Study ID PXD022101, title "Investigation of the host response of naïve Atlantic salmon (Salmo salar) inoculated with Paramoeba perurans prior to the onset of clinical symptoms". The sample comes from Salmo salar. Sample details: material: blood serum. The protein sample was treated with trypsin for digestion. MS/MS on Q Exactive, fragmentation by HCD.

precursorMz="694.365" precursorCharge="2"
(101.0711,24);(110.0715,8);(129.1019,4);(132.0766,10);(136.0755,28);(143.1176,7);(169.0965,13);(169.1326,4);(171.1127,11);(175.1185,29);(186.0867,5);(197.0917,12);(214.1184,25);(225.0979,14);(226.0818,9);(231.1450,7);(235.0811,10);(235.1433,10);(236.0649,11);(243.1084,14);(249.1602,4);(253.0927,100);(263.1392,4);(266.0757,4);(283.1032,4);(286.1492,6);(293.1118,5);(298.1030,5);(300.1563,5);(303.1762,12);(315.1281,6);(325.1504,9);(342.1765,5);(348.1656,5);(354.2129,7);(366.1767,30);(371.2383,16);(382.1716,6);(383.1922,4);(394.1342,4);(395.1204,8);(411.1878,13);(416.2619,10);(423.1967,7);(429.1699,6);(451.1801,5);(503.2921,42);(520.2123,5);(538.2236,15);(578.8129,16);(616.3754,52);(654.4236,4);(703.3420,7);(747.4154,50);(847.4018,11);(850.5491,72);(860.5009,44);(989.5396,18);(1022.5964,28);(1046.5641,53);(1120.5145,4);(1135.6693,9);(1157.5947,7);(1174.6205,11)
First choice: VNQGELMLSLQR
Confidence: 90%
Theoretical neutral mass: 1386.7289 Da; Intensity explained: 47%; Protein: Alpha-2-macroglobulin isoform X1 (LOC106612540, A0ABM3FAX4); Protein's organism: Salmo salar; Precursor neutral mass: 1386.715 Da; Order not fixed by the main ion series: V1-N2
Peaks accounted for: 101.0711 is Q immonium; 175.1185 is y1; 186.0867 is internal QG; 197.0917 is b2-NH3; 214.1184 is b2; 243.1084 is internal NQ; 286.1492 is y2-NH3; 300.1563 is internal GEL; 303.1762 is y2; 315.1281 is internal QGE; 325.1504 is b3-NH3; 342.1765 is b3; 382.1716 is b4-NH3; 416.2619 is y3; 429.1699 is internal NQGE; 503.2921 is y4; 578.8129 is y10-H2O++; 616.3754 is y5; 747.4154 is y6; 860.5009 is y7; 989.5396 is y8; 1046.5641 is y9; 1157.5947 is y10-NH3; 1174.6205 is y10
Probable co-eluting peptide: DHLGDPVALVPVR/2 at m/z 694.39, with 253.0927 is b2; 366.1767 is b3; 371.2383 is y3; 423.1967 is b4; 538.2236 is b5; 654.4236 is y6; 850.5491 is y8; 1022.5964 is y10